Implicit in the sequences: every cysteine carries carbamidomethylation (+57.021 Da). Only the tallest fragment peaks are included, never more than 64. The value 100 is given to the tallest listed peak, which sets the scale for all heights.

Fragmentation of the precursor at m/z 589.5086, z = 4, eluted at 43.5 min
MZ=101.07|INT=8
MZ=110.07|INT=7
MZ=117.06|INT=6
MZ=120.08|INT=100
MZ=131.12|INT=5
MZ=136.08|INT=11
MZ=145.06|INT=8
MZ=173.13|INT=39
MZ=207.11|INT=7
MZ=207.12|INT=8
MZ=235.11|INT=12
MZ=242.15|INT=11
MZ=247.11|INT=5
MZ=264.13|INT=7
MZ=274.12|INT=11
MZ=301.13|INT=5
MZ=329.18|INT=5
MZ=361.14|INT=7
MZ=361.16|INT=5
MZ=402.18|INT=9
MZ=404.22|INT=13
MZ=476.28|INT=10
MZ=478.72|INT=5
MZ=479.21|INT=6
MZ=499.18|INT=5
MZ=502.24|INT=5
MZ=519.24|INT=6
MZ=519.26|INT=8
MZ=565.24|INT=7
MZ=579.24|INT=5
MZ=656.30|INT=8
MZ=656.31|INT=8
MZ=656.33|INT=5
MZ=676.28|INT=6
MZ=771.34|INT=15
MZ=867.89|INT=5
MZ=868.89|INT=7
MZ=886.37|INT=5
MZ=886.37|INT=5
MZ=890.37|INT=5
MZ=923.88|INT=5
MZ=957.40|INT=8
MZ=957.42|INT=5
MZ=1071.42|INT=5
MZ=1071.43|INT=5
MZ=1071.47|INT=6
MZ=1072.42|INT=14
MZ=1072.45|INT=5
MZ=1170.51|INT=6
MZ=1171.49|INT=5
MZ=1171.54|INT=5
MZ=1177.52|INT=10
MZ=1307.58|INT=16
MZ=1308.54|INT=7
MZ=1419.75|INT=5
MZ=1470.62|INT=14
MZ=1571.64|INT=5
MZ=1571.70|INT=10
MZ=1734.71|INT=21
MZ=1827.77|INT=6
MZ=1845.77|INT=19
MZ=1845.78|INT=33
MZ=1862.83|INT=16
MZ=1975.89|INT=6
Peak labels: 110.07 -> imm(H) | 117.06 -> a2 | 120.08 -> imm(F) | 136.08 -> imm(Y) | 145.06 -> b2 | 264.13 -> a3 | 274.12 -> b3-H2O | 329.18 -> internal SIQ | 361.14 -> b4-H2O | 404.22 -> y3 | 479.21 -> y8++ | 519.24 -> y4 | 565.24 -> internal YTYH | 579.24 -> y14+++ | 656.31 -> y5 | 771.34 -> y6 | 886.37 -> y7 | 923.88 -> y15-NH3++ | 957.40 -> y8 | 1072.42 -> y9 | 1171.49 -> y10 | 1308.54 -> y11 | 1845.78 -> y15-H2O
Proposed peptides:
1) GSFSIQYTYHVDAN[Deamidated]DHDQTR | 95%
Molecular formula: C101H143N29O37
Explained intensity: 46%
Precursor neutral mass: 2354.005 Da
Stretches of unproven order: G1-S2, F3-Q6, Y7-Y9, Q18-R20

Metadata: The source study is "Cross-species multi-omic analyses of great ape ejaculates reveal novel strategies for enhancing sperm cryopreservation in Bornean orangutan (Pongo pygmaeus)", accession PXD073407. Species listed for the study: Pan troglodytes and Pongo pygmaeus. Sample conditions: material: seminal plasma. Protease for the digest: trypsin. The instrument was Orbitrap Fusion.